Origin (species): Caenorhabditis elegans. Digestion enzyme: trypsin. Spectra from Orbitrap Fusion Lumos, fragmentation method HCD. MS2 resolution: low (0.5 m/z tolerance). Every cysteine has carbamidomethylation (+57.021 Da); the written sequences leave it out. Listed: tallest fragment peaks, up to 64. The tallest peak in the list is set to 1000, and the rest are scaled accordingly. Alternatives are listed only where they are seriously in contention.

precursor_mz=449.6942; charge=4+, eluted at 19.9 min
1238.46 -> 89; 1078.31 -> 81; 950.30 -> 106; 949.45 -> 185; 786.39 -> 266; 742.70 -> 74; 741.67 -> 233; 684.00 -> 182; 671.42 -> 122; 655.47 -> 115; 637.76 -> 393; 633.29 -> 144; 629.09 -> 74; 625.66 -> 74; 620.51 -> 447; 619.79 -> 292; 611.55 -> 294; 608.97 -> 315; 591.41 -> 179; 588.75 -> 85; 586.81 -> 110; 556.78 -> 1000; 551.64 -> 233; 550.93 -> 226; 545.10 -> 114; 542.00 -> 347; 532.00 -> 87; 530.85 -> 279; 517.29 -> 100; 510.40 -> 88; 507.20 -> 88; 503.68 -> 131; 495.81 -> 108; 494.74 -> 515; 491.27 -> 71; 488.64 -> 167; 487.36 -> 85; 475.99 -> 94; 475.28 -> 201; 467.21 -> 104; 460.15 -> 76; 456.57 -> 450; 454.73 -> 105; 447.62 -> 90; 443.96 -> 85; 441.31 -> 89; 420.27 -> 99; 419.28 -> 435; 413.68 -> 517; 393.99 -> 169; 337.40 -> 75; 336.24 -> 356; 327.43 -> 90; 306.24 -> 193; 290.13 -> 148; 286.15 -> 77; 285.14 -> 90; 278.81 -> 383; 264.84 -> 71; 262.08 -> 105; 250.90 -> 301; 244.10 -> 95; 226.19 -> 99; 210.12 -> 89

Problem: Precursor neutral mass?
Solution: From (m/z − 1.00728) × 4 we get 1794.748 Da.

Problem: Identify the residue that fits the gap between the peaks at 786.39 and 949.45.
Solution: Subtraction gives 163.06, which matches the residue mass of tyrosine (Y) (163.06).

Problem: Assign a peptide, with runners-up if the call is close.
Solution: GAWDKCEYDDHIMR, probability 99%

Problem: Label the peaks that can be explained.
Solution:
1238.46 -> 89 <y9+>; 1078.31 -> 81 <n/a>; 950.30 -> 106 <y7+ isotope>; 949.45 -> 185 <y7+>; 786.39 -> 266 <y6+>; 742.70 -> 74 <n/a>; 741.67 -> 233 <y11++>; 684.00 -> 182 <y10++>; 671.42 -> 122 <y5+>; 655.47 -> 115 <n/a>; 637.76 -> 393 <n/a>; 633.29 -> 144 <n/a>; 629.09 -> 74 <n/a>; 625.66 -> 74 <n/a>; 620.51 -> 447 <n/a>; 619.79 -> 292 <y9++>; 611.55 -> 294 <n/a>; 608.97 -> 315 <n/a>; 591.41 -> 179 <n/a>; 588.75 -> 85 <n/a>; 586.81 -> 110 <n/a>; 556.78 -> 1000 <y12+++>; 551.64 -> 233 <n/a>; 550.93 -> 226 <n/a>; 545.10 -> 114 <n/a>; 542.00 -> 347 <n/a>; 532.00 -> 87 <n/a>; 530.85 -> 279 <y8-H2O++>; 517.29 -> 100 <n/a>; 510.40 -> 88 <n/a>; 507.20 -> 88 <n/a>; 503.68 -> 131 <n/a>; 495.81 -> 108 <n/a>; 494.74 -> 515 <y11+++>; 491.27 -> 71 <n/a>; 488.64 -> 167 <n/a>; 487.36 -> 85 <n/a>; 475.99 -> 94 <n/a>; 475.28 -> 201 <y7++>; 467.21 -> 104 <n/a>; 460.15 -> 76 <b11+++>; 456.57 -> 450 <y10+++>; 454.73 -> 105 <n/a>; 447.62 -> 90 <n/a>; 443.96 -> 85 <n/a>; 441.31 -> 89 <n/a>; 420.27 -> 99 <y3+ isotope>; 419.28 -> 435 <y3+>; 413.68 -> 517 <y9+++>; 393.99 -> 169 <n/a>; 337.40 -> 75 <n/a>; 336.24 -> 356 <y5++>; 327.43 -> 90 <n/a>; 306.24 -> 193 <y2+>; 290.13 -> 148 <n/a>; 286.15 -> 77 <n/a>; 285.14 -> 90 <n/a>; 278.81 -> 383 <y4++>; 264.84 -> 71 <n/a>; 262.08 -> 105 <n/a>; 250.90 -> 301 <n/a>; 244.10 -> 95 <n/a>; 226.19 -> 99 <n/a>; 210.12 -> 89 <y3++>

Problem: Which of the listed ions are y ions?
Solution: y2, y3, y4, y5, y6, y7, y9, y10, y11 and y12.

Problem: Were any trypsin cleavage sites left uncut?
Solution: Number missed: 1, directly after K5.

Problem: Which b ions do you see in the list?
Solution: b11.